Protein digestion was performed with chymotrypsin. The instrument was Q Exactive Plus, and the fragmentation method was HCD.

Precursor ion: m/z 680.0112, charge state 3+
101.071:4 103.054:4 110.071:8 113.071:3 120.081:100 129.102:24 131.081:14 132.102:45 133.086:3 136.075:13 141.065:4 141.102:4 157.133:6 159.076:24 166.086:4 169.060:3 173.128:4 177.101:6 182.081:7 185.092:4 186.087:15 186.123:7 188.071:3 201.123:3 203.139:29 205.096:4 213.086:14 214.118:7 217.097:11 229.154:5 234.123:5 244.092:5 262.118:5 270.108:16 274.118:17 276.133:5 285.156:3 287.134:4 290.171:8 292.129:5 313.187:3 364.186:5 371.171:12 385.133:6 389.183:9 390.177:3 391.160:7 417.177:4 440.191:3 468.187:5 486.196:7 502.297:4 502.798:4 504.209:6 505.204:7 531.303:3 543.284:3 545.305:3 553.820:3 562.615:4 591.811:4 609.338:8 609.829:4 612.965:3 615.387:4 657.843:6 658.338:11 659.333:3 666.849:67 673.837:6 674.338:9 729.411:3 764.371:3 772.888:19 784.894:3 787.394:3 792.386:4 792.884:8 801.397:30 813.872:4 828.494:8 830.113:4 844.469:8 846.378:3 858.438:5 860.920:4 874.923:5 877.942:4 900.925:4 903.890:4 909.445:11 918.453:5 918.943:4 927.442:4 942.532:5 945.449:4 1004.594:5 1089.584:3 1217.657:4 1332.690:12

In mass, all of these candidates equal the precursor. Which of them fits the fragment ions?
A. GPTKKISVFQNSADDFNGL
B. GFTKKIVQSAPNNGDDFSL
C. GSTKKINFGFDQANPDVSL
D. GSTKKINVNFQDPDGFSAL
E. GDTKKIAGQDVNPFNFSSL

D, GSTKKINVNFQDPDGFSAL. How many b and y ions match? 1 for A, 2 for B, 5 for C, 16 for D and 1 for E.

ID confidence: 98%
Marked peaks: 101.07 immonium Q, 120.08 immonium F, 131.08 internal SA-CO, 132.10 y1, 141.07 internal SA-H2O, 159.08 internal SA, 177.10 internal GF-CO, 185.09 internal DP-CO, 186.12 internal NV-CO, 203.14 y2, 205.10 internal GF, 213.09 internal DP, 214.12 internal NV, 234.12 internal NF-CO, 244.09 internal QD, 262.12 internal NF, 270.11 internal PDG, 274.12 internal GFS-H2O, 276.13 internal FQ, 290.17 y3, 292.13 internal GFS, 385.13 internal DPDG, 390.18 internal NFQ, 391.16 internal FQD, 417.18 internal PDGF, 502.30 b5, 504.21 internal PDGFS, 505.20 internal NFQD, 545.31 b10 2+, 609.34 b11 2+, 615.39 b6, 657.84 b12-H2O 2+, 658.34 b12-NH3 2+, 666.85 b12 2+, 674.34 precursor-NH3 3+, 764.37 b14-NH3 2+, 772.89 b14 2+, 792.39 b15-H2O 2+, 792.88 b15-NH3 2+, 801.40 b15 2+, 828.49 b8, 874.92 b16 2+, 909.45 b17-H2O 2+, 918.45 b17 2+, 942.53 b9, 945.45 b18-NH3 2+, 1217.66 b11, 1332.69 b12